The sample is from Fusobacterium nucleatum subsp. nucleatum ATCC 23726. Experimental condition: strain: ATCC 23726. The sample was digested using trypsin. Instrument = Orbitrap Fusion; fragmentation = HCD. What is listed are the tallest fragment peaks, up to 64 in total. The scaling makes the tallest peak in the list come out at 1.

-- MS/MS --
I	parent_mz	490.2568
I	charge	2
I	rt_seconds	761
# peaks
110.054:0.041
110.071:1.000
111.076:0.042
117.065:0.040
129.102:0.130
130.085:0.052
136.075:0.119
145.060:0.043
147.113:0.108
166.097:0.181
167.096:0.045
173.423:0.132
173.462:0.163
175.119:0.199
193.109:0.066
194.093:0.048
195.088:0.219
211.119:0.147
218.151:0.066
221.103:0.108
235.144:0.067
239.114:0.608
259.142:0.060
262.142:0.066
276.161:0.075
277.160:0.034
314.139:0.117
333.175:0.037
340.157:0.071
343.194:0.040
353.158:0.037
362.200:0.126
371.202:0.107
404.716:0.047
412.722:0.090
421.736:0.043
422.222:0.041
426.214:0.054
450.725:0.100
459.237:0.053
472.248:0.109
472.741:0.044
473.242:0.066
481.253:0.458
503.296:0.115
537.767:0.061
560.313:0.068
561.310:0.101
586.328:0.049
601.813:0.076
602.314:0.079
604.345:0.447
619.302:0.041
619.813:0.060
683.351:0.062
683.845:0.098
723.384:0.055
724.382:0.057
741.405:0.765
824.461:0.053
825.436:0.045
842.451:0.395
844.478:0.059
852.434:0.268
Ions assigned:
ion	m/z
y(1) +R	175.119
y(4) +NIT	503.296
y(5) +T	604.345
y(6) +H	741.405
y(6)(2+)	371.202
y(7) +T	842.451
y(7)(2+)	421.736
b(2) +HT	239.114
y(2)-NH3	259.142
y(5)-H2O	586.328
y(6)-H2O	723.384
y(6)-NH3	724.382
y(6)-H2O(2+)	362.200
y(7)-NH3	825.436
y(7)-H2O(2+)	412.722
b(2)-H2O	221.103
a(2)	211.119
prec-H2O(2+)	481.253
int HTN	353.158
immonium H	110.071
immonium H M+1	111.076
Ranked matches:
1. HTHTNITR - very strong
Cleavages seen: 5 of 7 | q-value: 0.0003 | Measured neutral mass: 978.499 Da